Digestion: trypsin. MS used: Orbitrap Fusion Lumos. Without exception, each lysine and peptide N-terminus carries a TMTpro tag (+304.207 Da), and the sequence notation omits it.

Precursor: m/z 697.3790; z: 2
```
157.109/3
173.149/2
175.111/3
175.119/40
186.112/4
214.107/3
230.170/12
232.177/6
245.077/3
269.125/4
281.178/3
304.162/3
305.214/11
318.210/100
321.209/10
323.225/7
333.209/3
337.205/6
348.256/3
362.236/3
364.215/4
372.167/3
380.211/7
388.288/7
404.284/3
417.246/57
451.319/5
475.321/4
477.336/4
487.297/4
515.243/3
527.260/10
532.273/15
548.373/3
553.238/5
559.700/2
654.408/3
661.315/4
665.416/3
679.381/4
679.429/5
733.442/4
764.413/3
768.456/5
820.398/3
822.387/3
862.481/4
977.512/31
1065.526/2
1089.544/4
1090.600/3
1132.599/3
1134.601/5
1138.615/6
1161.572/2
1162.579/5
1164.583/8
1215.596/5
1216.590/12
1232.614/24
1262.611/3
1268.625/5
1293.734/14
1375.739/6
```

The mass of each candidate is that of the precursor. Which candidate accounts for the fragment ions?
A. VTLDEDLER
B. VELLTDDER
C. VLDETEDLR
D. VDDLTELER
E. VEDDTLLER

A - VTLDEDLER.

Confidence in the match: secure, 99%
Fragment assignments:
mz,ion
157.109,y1-H2O+
175.119,y1+
304.162,y2+
305.214,whole tag
404.284,b1+
417.246,y3+
477.336,a2+
515.243,y4-NH3+
532.273,y4+
661.315,y5+
733.442,b4+
862.481,b5+
977.512,b6+
1090.600,b7+